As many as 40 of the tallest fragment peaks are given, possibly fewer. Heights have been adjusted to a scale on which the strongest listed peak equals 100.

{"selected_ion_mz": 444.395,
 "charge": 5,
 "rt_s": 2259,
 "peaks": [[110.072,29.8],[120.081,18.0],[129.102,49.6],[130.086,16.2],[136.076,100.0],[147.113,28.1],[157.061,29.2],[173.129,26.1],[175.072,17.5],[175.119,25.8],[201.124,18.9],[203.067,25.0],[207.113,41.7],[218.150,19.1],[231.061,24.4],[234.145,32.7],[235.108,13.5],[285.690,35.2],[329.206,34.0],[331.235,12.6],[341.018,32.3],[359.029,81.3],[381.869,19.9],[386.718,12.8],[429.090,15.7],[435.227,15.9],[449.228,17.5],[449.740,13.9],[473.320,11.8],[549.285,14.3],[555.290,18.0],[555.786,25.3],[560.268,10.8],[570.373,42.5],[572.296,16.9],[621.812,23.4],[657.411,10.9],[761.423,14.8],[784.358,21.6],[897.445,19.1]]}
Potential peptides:
- RGGGDIEC(+57.02)YNC(+57.02)HETGHISR - uncertain
Neutral mass: 2216.939 Da
Assignments: [(136.076, "immonium Y"), (110.072, "immonium H"), (175.119, "y1")]

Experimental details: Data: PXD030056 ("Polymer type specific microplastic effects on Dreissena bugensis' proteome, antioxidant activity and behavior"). The sample comes from Dreissena rostriformis bugensis. Recorded for this sample: material: digestive gland. The sample was digested using trypsin. Mass spectrometer used: Q Exactive HF-X.